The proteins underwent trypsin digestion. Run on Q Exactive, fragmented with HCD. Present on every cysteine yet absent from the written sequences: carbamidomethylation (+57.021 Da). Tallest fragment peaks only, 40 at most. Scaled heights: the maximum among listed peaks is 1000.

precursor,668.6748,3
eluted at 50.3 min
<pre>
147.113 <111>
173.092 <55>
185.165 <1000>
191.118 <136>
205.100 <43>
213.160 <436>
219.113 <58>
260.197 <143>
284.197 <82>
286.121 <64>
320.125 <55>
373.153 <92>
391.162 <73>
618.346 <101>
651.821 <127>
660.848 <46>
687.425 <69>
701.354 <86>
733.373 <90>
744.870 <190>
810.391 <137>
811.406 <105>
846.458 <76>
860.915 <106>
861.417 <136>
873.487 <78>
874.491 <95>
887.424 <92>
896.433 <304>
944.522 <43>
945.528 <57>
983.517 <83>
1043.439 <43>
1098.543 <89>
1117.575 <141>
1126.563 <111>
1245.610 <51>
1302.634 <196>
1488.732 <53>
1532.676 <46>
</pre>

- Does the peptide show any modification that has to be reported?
  No, there is none to report.

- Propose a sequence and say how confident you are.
  VIATMSVGFDHLDTQEIK
Match confidence: very strong

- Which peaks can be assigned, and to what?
  147.113 -> y(1), 173.092 -> int. AT, 185.165 -> a(2), 213.160 -> b(2), 260.197 -> y(2), 284.197 -> b(3), 320.125 -> int. TMS, 391.162 -> int. ATMS, 618.346 -> y(5), 651.821 -> y(11)^2, 701.354 -> y(12)^2, 733.373 -> y(6), 744.870 -> y(13)^2, 810.391 -> y(14)^2, 846.458 -> y(7), 860.915 -> y(15)^2, 861.417 -> y(15)^2 iso1, 887.424 -> y(16)-H2O^2, 896.433 -> y(16)^2, 983.517 -> y(8), 1098.543 -> y(9), 1245.610 -> y(10), 1302.634 -> y(11), 1488.732 -> y(13)

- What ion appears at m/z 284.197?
  The signal at m/z 284.197 is annotated b(3): the first 3 residues (VIA), charge 1+.

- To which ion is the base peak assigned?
  The signal at m/z 185.165 corresponds to a(2), namely the first 2 residues (VI), charge 1+, minus CO.

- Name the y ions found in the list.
  y1, y2, y5, y6, y7, y8, y9, y10, y11, y12, y13, y14, y15 and y16.